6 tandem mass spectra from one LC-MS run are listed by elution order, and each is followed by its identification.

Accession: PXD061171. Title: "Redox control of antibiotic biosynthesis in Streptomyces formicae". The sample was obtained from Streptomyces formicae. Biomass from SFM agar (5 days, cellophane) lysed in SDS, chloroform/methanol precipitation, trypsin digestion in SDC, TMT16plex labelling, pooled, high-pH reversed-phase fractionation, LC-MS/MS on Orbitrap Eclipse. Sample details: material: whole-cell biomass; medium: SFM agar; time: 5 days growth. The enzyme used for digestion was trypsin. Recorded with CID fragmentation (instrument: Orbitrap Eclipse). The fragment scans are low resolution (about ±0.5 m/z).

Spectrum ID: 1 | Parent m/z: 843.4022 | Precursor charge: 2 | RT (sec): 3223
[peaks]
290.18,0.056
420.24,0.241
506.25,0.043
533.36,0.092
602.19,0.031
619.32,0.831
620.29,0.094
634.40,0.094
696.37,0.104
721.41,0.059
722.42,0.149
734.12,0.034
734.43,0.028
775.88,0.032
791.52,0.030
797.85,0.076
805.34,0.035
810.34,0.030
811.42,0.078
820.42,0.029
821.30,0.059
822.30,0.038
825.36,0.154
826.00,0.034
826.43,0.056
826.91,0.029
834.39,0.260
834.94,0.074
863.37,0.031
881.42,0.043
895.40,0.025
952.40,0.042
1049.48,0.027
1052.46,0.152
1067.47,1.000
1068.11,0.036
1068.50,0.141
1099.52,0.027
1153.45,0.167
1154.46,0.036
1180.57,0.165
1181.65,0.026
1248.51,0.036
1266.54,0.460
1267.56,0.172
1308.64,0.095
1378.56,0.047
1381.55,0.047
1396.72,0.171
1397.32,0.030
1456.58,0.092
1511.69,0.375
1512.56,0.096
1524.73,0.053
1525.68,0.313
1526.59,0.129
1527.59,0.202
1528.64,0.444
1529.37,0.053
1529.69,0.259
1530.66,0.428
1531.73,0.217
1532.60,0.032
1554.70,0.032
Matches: {"[TMTpro]-DLTSC[Carbamidomethyl]ADLSEDR": 0.99}
Molecular formula: C61[13C]7H113N17[15N]2O28S
Peak labels:
290.18 y2
420.24 b1
506.25 y4
533.36 b2
602.19 y5-17
619.32 y5
620.29 y5 13C
634.40 b3
721.41 b4
734.43 y6
805.34 y7
834.39 precursor-18^2
863.37 b5-18
881.42 b5
952.40 b6
1049.48 b7-18
1052.46 y9
1067.47 b7
1153.45 y10
1154.46 y10 13C
1180.57 b8
1181.65 b8 13C
1248.51 y11-18
1266.54 y11
1378.56 b10-18
1396.72 b10
1511.69 b11
1512.56 b11 13C

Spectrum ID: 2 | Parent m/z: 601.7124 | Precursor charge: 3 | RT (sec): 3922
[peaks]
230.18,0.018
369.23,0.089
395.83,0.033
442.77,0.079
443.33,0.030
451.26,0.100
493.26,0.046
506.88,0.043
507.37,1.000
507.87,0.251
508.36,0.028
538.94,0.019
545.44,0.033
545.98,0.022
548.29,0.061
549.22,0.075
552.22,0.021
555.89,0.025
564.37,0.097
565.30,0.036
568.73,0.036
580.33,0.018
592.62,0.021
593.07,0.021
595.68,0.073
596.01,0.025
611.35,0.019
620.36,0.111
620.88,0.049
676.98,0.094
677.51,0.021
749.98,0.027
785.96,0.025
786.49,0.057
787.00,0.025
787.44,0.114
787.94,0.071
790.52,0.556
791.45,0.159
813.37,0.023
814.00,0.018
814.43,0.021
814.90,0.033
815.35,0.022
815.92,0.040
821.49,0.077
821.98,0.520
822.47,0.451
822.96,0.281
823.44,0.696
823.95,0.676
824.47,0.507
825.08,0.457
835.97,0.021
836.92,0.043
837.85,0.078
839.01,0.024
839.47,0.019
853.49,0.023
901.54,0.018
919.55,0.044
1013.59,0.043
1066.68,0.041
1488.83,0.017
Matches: {"[TMTpro]-K[TMTpro]FEPELK[TMTpro]": 0.99}
Molecular formula: C66[13C]21H142N12[15N]6O21
Peak labels:
369.23 b1^2
395.83 y4^2
442.77 b2^2
451.26 y1
507.37 b3^2
555.89 b4^2
564.37 y2
565.30 y2 13C
620.36 b5^2
676.98 b6^2
790.52 y4
791.45 y4 13C
919.55 y5
1013.59 b3
1066.68 y6

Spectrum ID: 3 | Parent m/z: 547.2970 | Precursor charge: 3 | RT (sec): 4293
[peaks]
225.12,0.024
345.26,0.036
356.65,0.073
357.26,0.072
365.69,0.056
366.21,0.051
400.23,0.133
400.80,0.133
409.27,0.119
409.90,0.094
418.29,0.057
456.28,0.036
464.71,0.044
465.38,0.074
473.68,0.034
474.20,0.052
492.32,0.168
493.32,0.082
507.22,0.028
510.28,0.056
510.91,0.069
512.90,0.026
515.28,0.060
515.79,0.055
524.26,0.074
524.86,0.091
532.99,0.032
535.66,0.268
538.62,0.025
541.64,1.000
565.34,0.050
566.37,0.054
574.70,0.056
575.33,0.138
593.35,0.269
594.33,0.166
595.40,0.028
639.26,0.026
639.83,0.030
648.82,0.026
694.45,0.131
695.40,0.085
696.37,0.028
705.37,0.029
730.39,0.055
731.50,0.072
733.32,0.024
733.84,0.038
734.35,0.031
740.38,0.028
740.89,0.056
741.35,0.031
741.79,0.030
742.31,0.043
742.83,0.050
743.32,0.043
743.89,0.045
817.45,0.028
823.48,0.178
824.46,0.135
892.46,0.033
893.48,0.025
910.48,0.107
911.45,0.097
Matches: {"[TMTpro]-IFEESHTFIGR": 0.99}
Molecular formula: C69[13C]7H115N17[15N]2O21
Protein match: Putative esterase/lipase (KY5_2106, A0A291Q6Q8)
Taxon: Streptomyces formicae
Peak labels:
345.26 y3
365.69 y6^2
400.23 y7-18^2
409.27 y7^2
418.29 b1
492.32 y4
524.26 b6^2
541.64 precursor-18^3
565.34 b2
593.35 y5
694.45 b3
730.39 y6
817.45 y7
823.48 b4
892.46 b5-18
910.48 b5

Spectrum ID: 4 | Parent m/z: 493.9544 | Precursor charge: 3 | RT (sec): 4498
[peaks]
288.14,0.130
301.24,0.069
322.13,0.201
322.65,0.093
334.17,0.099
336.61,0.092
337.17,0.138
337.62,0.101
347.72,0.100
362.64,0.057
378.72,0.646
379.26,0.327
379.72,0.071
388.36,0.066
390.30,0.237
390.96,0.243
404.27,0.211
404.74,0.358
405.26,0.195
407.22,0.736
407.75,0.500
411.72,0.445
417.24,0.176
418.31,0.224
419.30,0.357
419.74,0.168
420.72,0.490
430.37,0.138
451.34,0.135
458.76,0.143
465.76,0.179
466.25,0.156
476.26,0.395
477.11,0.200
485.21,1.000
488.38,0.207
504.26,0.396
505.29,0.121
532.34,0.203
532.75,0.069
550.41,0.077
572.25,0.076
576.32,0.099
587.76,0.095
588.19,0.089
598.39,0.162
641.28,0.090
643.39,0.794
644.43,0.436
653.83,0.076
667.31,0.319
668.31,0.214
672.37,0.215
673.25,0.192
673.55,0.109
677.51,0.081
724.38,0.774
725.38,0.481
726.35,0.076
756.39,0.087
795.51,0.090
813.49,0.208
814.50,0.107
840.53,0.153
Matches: {"[TMTpro]-IPGALGYSELR": 0.95}
Molecular formula: C61[13C]7H111N15[15N]2O19
Peak labels:
288.14 y2
334.17 y5^2
362.64 y6^2
378.72 b5^2
390.30 a1
407.22 b6^2
417.24 y3
418.31 b1
419.30 y7^2
504.26 y4
505.29 y4 13C
532.75 b8^2
572.25 b3
643.39 b4
644.43 b4 13C
653.83 b10^2
667.31 y5
724.38 y6
756.39 b5
795.51 b6-18
813.49 b6
814.50 b6 13C

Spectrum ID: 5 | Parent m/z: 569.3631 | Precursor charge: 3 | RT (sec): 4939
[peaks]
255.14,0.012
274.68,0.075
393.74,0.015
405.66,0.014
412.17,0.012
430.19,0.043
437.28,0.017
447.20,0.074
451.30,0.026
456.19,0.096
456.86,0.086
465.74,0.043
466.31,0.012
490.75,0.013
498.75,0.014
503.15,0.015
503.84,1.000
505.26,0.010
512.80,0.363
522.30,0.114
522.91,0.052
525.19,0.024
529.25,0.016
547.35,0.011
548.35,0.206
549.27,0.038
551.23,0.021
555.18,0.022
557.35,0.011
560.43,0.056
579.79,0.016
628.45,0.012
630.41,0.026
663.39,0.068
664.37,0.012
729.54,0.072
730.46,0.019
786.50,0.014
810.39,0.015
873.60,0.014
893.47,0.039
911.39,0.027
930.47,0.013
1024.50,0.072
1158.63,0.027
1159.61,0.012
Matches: {"[TMTpro]-IVLVGSGLDPK[TMTpro]": 0.90}
Molecular formula: C66[13C]14H138N14[15N]4O21
Peak labels:
274.68 y2^2
451.30 y1
456.86 b7-18^2
465.74 b7^2
522.30 b8^2
548.35 y2
549.27 y2 13C
630.41 b3
663.39 y3
664.37 y3 13C
729.54 b4
730.46 b4 13C
786.50 b5
1158.63 b9
1159.61 b9 13C

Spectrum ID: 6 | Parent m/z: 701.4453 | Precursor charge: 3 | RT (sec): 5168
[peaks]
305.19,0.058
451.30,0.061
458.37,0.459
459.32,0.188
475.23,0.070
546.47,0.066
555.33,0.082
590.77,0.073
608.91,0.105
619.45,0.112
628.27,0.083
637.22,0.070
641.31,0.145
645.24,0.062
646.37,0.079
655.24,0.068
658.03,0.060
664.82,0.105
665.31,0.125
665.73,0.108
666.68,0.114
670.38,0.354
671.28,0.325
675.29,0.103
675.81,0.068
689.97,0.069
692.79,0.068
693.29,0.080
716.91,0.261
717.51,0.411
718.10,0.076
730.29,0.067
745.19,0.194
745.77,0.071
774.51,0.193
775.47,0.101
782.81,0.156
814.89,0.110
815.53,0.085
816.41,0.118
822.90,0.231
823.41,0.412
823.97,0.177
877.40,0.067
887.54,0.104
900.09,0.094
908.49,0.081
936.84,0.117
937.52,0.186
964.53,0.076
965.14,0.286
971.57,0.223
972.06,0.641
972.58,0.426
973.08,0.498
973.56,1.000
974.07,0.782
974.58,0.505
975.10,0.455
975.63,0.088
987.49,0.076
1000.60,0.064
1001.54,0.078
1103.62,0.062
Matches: {"[TMTpro]-GIAVEILK[TMTpro]PDAVLR": 0.90}
Molecular formula: C84[13C]14H170N20[15N]4O25
Protein match: Uncharacterized protein (KY5_1143c, A0A291Q353)
Taxon: Streptomyces formicae
Peak labels:
458.37 y4
459.32 y4 13C
475.23 b2
546.47 b3
555.33 y5-18
665.31 y9^2
670.38 y6
716.91 b8^2
774.51 b5
775.47 b5 13C
814.89 y12^2
823.41 b10^2
887.54 b6
908.49 b12^2
1000.60 b7